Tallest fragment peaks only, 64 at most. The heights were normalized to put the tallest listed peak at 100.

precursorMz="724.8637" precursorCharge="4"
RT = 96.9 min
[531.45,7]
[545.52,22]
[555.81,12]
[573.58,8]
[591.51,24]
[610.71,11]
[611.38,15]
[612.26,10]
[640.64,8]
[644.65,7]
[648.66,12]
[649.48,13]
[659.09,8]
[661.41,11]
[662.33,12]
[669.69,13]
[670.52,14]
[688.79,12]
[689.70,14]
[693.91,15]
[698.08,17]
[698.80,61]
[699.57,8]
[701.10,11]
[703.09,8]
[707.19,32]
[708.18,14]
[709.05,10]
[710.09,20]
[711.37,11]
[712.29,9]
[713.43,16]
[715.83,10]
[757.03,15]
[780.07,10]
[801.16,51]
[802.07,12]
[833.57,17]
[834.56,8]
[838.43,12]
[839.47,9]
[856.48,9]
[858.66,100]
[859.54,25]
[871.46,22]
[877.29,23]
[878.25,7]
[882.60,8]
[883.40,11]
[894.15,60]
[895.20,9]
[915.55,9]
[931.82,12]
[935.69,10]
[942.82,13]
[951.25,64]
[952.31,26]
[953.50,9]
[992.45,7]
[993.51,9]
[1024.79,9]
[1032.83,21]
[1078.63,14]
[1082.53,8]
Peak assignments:
m/z 858.66: y15++
m/z 951.25: y17++
m/z 894.15: y16++
m/z 801.16: y14++
m/z 591.51: b11++
m/z 1032.83: y18++
m/z 833.57: b8
m/z 555.81: b10++
m/z 661.41: b6
m/z 780.07: b14++ or y21+++
m/z 834.56: b8 13C
m/z 1082.53: a10
Suggested sequence: LHPLVTTAYNADFDGDQM(cam)AVHVPLSK (20%); else LHPLVTTAYNADFDGDQMAVH(cam)VPLSK (15%)
The site of the modification is ambiguous.
Neutral mass: 2895.426 Da

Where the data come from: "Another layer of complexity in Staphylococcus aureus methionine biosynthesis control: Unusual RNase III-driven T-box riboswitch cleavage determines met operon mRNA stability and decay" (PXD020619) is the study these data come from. Derived from Staphylococcus aureus subsp. aureus str. Newman. Proteolysis: trypsin. How were the ions fragmented? By CID. Fragments were measured at unit resolution, so match them within 0.5 m/z.